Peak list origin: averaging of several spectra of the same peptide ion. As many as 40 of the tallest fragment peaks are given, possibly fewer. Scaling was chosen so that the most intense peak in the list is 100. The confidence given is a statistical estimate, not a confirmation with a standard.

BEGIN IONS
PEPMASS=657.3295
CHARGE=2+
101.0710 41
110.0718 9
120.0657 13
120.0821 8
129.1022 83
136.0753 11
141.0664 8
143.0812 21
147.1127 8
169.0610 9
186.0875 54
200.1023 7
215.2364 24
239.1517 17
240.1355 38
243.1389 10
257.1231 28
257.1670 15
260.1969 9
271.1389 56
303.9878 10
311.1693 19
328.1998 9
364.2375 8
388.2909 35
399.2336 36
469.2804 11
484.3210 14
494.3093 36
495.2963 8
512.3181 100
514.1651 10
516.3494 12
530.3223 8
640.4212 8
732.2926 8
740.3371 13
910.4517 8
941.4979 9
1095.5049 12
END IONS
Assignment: ANAVLLHSC[+57.0215]EVT
Chance of being right: 0.99
Close rivals: none found
Modified residues: carbamidomethylation on C9; Molecular formula: C55H92N16O19S; Monoisotopic mass: 1312.6445 Da; Intensity explained: 17%; Stretches of unproven order: A1-N2, V4-L5, H7-E10
Annotated peaks: 120.0657 y1, 732.2926 y6, 186.0875 b2, 257.1231 b3, 469.2804 b5, 1095.5049 b10, 169.0610 b2-NH3, 110.0718 H immonium

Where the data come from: Biological source: Escherichia coli. Ion dissociation was performed by HCD.